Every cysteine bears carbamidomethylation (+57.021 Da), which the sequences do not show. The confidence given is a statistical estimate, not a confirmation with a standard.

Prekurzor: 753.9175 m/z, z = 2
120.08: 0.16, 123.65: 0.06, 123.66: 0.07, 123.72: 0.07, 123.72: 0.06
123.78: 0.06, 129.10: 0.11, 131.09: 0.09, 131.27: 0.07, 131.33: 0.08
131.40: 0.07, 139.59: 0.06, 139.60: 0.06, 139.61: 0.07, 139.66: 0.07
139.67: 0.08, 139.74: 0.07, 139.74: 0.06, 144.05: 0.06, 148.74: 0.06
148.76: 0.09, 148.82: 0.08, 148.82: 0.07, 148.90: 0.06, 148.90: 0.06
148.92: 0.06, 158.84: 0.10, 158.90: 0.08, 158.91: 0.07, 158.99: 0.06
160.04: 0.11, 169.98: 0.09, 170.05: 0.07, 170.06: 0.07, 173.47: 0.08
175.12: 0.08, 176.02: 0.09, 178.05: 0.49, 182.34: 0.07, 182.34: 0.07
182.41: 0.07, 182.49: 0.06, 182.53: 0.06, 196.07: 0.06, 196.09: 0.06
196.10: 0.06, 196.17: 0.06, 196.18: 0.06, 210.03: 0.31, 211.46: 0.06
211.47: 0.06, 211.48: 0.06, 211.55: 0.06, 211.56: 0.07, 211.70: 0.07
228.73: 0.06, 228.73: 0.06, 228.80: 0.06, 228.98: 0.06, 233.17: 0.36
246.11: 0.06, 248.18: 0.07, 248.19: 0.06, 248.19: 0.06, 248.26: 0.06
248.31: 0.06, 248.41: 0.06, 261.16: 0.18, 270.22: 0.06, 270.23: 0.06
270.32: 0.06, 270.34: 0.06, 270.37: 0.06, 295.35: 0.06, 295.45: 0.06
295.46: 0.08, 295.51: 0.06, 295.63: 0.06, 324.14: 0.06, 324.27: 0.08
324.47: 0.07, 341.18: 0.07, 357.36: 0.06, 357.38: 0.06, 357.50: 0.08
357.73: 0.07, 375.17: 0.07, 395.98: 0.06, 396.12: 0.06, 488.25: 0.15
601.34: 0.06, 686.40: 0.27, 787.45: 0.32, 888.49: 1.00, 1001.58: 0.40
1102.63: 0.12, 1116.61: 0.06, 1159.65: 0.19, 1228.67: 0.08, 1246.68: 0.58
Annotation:
* 175.12 = y1
* 686.40 = y6
* 787.45 = y7
* 888.49 = y8
* 1001.58 = y9
* 1102.63 = y10
* 1159.65 = y11
* 1246.68 = y12
* 261.16 = b2
* 1228.67 = y12-H2O
* 488.25 = b5-H2O
* 601.34 = b6-H2O
* 233.17 = a2
* 246.11 = int(SGT)
* 120.08 = Imm-F
Top hit: IFSGTITTGQQVVR
Match probability: 0.99
Modifications: none
Chemical formula: C66H111N19O21
Mass error: +0.2 ppm
Backbone bonds with an ion: 8 of 13
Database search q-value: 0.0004
Protein match: Large ribosomal subunit assembly factor BipA (bipA, Q1Q4Q3)
Location: 232-245
Measured neutral mass: 1505.820 Da

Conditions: The sample material stems from Candidatus Kuenenia stuttgartensis. Sample conditions: run type: fraction series; strain: CSTR1; material: cell extract; extract: size exclusion fraction F18 (0.5 mL); fraction: F18. Peptides were generated by digestion with trypsin. Data were collected with HCD fragmentation on Orbitrap Fusion.